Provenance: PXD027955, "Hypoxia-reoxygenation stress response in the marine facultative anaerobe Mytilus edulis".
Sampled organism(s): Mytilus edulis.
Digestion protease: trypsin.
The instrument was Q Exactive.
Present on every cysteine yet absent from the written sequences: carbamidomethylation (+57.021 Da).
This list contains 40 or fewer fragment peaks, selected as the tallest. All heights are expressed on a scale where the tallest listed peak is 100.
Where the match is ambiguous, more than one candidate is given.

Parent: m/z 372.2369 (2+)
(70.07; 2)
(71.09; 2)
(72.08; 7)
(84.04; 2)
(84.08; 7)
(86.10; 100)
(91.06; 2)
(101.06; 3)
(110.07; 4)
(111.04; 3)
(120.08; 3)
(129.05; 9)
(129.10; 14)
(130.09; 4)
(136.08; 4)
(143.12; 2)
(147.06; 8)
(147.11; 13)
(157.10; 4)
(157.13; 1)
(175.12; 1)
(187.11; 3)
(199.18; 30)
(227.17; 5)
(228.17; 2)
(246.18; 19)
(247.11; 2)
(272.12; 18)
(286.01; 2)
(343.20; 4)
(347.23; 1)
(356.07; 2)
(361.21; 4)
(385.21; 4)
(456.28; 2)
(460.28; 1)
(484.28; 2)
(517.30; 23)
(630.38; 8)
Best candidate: LLGVDVK
How sure: high
Monoisotopic mass: 742.4589 Da | Mass error: +0.5 ppm | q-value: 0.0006 | Protein: Uncharacterized protein (MEDL_28386, A0A8S3S624) | Organism: Mytilus edulis | Order not shown by the fragments: none
Marked peaks: 86.10 imm. L/I | 199.18 a2 | 517.30 y5 | 246.18 y2 | 272.12 int GVD | 129.10 y1-18 | 147.11 y1 | 630.38 y6 | 72.08 imm. V | 84.08 imm. K-17 | 227.17 b2 | 343.20 y3-18 | 361.21 y3 | 385.21 int LGVD | 130.09 y1-17 | 157.10 int GV | 228.17 y2-18 | 460.28 y4